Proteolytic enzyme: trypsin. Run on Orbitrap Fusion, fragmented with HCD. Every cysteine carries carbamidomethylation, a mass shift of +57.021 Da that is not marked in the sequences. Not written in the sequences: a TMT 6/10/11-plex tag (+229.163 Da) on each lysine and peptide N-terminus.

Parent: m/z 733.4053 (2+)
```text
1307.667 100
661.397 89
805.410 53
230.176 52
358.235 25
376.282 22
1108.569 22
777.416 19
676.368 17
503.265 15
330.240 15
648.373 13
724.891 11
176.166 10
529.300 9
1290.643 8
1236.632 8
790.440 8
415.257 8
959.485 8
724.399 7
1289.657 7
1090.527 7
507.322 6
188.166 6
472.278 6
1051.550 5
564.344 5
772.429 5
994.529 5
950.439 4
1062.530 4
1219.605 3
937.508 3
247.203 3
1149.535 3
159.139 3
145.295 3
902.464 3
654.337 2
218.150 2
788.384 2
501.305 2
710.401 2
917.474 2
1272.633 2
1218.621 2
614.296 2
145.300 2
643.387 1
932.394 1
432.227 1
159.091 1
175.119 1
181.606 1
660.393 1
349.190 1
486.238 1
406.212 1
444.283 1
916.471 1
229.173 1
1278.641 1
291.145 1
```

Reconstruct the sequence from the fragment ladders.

Given a precursor m/z of 733.4053 and a charge of 2+, the neutral mass equals 1464.796 Da.

The y-ion series, read from the C-terminus, with a start of 19.018 (water plus a proton):
y1 376.282: +357.264 = K(+229.16)
y2 507.322: +131.040 = M
y3 564.344: +57.022 = G
y4 661.397: +97.053 = P
y5 790.440: +129.043 = E
y6 937.508: +147.068 = F
y7 994.529: +57.021 = G
y8 1051.550: +57.021 = G
y9 1108.569: +57.019 = G
Taking the last y ion from MH+ leaves 357.23 = Q with the terminal +229.16

The b series goes from the N-terminus, and its starting value is a proton (1.007):
b1 358.235: +357.228 = Q with the terminal +229.16
b2 415.257: +57.022 = G
b3 472.278: +57.021 = G
b4 529.300: +57.022 = G
b5 676.368: +147.068 = F
b6 805.410: +129.042 = E
b7 902.464: +97.054 = P
b8 959.485: +57.021 = G
b9 1090.527: +131.042 = M
MH+ - H2O - last b ion: 357.27 = K(+229.16)

The peptide comes out as QGGGFEPGMK, calculated mass 1464.780 Da.

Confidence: secure
Fragment assignments: 376.28 is y(1), 507.32 is y(2), 564.34 is y(3), 661.40 is y(4), 790.44 is y(5), 937.51 is y(6), 994.53 is y(7), 1051.55 is y(8), 1108.57 is y(9), 358.24 is b(1), 415.26 is b(2), 472.28 is b(3), 529.30 is b(4), 676.37 is b(5), 805.41 is b(6), 902.46 is b(7), 959.49 is b(8), 1090.53 is b(9), 643.39 is y(4)-18, 772.43 is y(5)-18, 788.38 is b(6)-17, 330.24 is a(1), 444.28 is a(3), 501.31 is a(4), 648.37 is a(5), 777.42 is a(6), 1062.53 is a(9), 724.40 is precursor-18^2, 724.89 is precursor-17^2